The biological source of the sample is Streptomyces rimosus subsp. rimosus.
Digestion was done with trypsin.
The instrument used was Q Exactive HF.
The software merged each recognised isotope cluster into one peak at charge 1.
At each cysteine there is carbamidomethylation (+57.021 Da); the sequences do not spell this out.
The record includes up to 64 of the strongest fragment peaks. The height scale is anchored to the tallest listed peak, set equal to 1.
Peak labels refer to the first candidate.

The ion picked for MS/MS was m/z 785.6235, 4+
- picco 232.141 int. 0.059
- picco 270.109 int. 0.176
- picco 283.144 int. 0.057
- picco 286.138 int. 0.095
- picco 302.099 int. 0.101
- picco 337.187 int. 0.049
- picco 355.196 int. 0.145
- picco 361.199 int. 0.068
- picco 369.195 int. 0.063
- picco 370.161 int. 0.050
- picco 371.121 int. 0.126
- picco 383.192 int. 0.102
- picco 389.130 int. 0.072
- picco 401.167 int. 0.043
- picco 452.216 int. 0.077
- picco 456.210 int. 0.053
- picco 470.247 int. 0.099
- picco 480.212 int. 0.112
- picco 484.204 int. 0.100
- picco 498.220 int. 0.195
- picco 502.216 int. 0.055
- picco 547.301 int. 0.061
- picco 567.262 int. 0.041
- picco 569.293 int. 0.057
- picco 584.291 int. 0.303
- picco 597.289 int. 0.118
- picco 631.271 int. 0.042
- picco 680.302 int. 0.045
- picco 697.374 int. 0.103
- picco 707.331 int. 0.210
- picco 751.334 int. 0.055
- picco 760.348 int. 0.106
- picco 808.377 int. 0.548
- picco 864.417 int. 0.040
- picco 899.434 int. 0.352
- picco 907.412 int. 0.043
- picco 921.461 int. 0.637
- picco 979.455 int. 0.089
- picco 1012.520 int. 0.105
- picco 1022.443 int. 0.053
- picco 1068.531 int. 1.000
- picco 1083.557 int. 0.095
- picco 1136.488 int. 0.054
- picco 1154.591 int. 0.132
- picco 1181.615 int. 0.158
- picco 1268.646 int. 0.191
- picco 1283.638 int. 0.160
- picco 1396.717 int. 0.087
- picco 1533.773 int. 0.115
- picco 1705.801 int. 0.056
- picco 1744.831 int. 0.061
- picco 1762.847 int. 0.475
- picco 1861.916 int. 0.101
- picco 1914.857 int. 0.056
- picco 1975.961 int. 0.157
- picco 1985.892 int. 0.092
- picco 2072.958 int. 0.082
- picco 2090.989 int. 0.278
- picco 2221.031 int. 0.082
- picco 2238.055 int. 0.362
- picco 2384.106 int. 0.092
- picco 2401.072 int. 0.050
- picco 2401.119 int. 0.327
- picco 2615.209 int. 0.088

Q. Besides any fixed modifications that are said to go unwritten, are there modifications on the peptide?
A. No, none.

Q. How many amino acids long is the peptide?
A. The peptide has 30 residues.

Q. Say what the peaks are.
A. 232.141 is y2, 270.109 is internal PDG, 286.138 is internal DGI, 383.192 is internal PDGI, 401.167 is internal DGID, 470.247 is y4, 498.220 is internal PDGID, 567.262 is y5-NH3, 584.291 is y5, 597.289 is internal PDGIDV, 697.374 is y6, 899.434 is y8, 1012.520 is y9, 1083.557 is y10, 1154.591 is y11, 1283.638 is y12, 1396.717 is y13, 1533.773 is y14, 1744.831 is y17-H2O, 1762.847 is y17, 1861.916 is y18, 1975.961 is y19, 1985.892 is b19, 2072.958 is y20-H2O, 2090.989 is y20, 2221.031 is y21-NH3, 2238.055 is y21, 2384.106 is y22-NH3, 2401.119 is y22, 2615.209 is y24

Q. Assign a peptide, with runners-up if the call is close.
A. AAPDGIDVYFDNVGGDHLEAAIDSLNTHGR (0.99)